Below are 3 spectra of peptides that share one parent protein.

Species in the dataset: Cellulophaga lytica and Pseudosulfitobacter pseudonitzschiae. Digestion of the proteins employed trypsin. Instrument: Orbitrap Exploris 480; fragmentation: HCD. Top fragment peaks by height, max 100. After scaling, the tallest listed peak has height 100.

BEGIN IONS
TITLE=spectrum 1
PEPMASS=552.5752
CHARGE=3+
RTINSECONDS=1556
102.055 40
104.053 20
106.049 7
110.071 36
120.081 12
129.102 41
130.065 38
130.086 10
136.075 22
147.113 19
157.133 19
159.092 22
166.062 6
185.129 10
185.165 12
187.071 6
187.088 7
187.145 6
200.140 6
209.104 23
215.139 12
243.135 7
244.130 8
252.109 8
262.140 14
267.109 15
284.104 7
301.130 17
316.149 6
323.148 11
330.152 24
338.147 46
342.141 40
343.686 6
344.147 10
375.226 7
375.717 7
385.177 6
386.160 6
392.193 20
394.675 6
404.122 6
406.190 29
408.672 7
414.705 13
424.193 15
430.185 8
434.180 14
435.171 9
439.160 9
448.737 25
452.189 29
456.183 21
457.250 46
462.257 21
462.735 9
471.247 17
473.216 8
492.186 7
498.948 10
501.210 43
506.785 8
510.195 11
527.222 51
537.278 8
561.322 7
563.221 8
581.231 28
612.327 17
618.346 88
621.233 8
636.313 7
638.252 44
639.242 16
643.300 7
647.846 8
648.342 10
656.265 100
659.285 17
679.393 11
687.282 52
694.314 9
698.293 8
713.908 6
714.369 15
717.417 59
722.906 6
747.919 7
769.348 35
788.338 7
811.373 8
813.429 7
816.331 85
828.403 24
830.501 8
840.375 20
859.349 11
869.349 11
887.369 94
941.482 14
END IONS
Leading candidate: AHEYWEAIEANHEG (99%)
Fragment annotation: immonium E (102.055) | immonium H (110.071) | immonium Y (136.075) | int AI-CO (157.133) | immonium W (159.092) | int AI (185.129) | y2-H2O (187.071) | b2 (209.104) | int IE-CO (215.139) | int IE (243.135) | int NH (252.109) | int HE (267.109) | int ANH (323.148) | b3 (338.147) | y3 (342.141) | b5++ (344.147) | y7++ (385.177) | b6++ (408.672) | y4-NH3 (439.160) | int EANH (452.189) | y4 (456.183) | a4 (473.216) | b4 (501.210) | y5-NH3 (510.195) | y5 (527.222) | y6-H2O (638.252) | y6-NH3 (639.242) | y6 (656.265) | b5 (687.282) | y7 (769.348) | a6 (788.338) | b6 (816.331) | b7 (887.369)
Probably mixed in: YHDKGLNIVGVSLDK/3 at m/z 553.30, with y1 (147.113) | y2 (262.140) | b2 (301.130) | y3 (375.226) | y4 (462.257) | y5 (561.322) | y6 (618.346) | y7 (717.417) | b7 (828.403) | y8 (830.501) | b8 (941.482)

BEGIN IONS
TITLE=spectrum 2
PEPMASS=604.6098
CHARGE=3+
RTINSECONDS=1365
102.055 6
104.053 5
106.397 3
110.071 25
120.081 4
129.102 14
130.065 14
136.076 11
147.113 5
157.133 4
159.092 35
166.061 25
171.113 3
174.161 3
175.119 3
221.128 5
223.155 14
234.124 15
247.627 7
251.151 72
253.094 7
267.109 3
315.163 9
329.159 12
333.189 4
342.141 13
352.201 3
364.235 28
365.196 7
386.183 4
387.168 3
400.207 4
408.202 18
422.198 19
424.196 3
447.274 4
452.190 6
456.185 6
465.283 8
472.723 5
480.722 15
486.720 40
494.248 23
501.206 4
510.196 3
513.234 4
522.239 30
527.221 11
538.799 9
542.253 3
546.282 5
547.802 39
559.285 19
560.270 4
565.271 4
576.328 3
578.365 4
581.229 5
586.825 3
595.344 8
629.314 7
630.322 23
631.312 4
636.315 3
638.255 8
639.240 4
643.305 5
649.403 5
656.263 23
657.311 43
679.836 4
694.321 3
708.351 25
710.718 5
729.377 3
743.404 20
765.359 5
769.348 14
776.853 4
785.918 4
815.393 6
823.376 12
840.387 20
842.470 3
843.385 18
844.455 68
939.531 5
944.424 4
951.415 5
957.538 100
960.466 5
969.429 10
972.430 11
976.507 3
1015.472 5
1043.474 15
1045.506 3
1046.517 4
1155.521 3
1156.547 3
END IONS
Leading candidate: RAHEYWEAIEANHEG (99%)
Fragment annotation: immonium E (102.055) | immonium H (110.071) | immonium Y (136.076) | immonium W (159.092) | b4++ (247.627) | b5++ (329.159) | y3 (342.141) | int WEA (387.168) | b6++ (422.198) | int EANH (452.190) | y4 (456.185) | b7++ (486.720) | b4 (494.248) | y5-NH3 (510.196) | b8-H2O++ (513.234) | b8++ (522.239) | y5 (527.221) | a5 (629.314) | y6-H2O (638.255) | y6-NH3 (639.240) | b10++ (643.305) | y6 (656.263) | b5 (657.311) | y7 (769.348) | a6 (815.393) | y8 (840.387) | b6 (843.385) | y9-H2O (951.415) | y9 (969.429) | b7 (972.430) | a8 (1015.472) | b8 (1043.474) | b9 (1156.547)
Probably mixed in: IHLTLAPEGTR/2 at m/z 604.35, with y1 (175.119) | b2 (251.151) | y3 (333.189) | b3 (364.235) | b4 (465.283) | y5 (559.285) | b5 (578.365) | y6 (630.322) | b6 (649.403) | y7 (743.404) | y8 (844.455) | y9 (957.538)

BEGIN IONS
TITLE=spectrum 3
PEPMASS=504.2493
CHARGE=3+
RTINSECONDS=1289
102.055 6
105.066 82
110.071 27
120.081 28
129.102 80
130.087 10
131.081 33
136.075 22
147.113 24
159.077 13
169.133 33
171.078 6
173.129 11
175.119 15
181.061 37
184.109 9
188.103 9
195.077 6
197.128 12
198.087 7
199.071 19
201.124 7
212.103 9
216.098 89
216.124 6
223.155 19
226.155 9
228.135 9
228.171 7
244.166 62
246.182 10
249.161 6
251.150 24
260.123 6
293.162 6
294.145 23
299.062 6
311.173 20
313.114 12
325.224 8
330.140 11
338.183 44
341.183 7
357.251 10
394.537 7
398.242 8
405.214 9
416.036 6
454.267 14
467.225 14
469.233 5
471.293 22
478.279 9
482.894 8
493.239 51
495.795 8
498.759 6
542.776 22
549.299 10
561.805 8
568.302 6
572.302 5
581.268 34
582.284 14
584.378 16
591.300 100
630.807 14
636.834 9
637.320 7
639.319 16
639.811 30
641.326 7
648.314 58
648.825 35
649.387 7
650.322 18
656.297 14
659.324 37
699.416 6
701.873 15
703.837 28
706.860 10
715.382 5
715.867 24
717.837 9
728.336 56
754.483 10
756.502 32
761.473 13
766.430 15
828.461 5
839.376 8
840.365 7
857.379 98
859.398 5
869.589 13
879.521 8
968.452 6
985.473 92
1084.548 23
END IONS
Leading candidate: SQNPVKEFNEYR (99%)
Fragment annotation: immonium E (102.055) | immonium F (120.081) | immonium Y (136.075) | int PV-CO (169.133) | y1 (175.119) | int NP-CO (184.109) | a2 (188.103) | int PV (197.128) | b2-H2O (198.087) | b2-NH3 (199.071) | int NP (212.103) | b2 (216.098) | int VK (228.171) | int NPV (311.173) | b3-NH3 (313.114) | int PVK (325.224) | b3 (330.140) | y2 (338.183) | y9+++ (394.537) | int KEF (405.214) | int PVKE (454.267) | y3 (467.225) | y7++ (493.239) | y8++ (542.776) | y4 (581.268) | y9++ (591.300) | y10-H2O++ (639.319) | y10-NH3++ (639.811) | y11-NH3++ (703.837) | int PVKEFN (715.382) | y5 (728.336) | y6-H2O (839.376) | y6 (857.379) | y7-NH3 (968.452) | y7 (985.473) | y8 (1084.548)

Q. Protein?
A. Alkylhydroperoxidase like protein, AhpD family (Celly_0033, F0RFC6, Cellulophaga lytica).

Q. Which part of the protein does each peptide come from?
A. SQNPVKEFNEYR (2-13), RAHEYWEAIEANHEG (104-118), AHEYWEAIEANHEG (105-118).

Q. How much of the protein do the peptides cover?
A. 23% coverage, from 27 of 118 residues.